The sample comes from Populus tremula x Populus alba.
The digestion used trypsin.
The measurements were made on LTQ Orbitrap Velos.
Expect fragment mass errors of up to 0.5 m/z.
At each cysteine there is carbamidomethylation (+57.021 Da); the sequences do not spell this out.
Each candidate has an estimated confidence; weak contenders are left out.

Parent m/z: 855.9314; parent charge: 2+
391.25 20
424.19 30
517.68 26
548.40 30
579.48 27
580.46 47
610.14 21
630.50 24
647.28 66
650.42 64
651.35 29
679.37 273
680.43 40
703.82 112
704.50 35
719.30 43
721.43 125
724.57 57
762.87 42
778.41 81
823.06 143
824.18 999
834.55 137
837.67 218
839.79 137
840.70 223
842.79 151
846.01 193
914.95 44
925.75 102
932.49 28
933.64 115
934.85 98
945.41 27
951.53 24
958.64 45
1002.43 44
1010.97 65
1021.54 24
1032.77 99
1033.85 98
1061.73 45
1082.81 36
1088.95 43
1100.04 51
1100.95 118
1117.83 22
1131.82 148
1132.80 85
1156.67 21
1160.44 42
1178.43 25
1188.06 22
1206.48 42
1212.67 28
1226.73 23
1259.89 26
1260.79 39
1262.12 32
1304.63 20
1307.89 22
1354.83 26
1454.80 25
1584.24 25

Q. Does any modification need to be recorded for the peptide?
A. Yes. Reportable: acetylation on the N-terminus and oxidation on M1.

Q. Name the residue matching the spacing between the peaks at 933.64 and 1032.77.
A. Observed difference: 99.13. Matching residue: valine (V). Residue mass: 99.07.

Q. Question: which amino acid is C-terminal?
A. The residue is lysine (K).

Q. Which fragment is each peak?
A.
m/z 424.19: a3
m/z 630.50: y12++
m/z 650.42: y6
m/z 679.37: b5
m/z 680.43: b5 M+1
m/z 703.82: y13++
m/z 721.43: y7
m/z 778.41: b6
m/z 834.55: y8
m/z 933.64: y9
m/z 1032.77: y10
m/z 1061.73: b9
m/z 1131.82: y11
m/z 1132.80: y11 M+1
m/z 1259.89: y12

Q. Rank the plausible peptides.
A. [Acetyl]-M[Oxidation]DFQVVVLAGGTCKK (99%)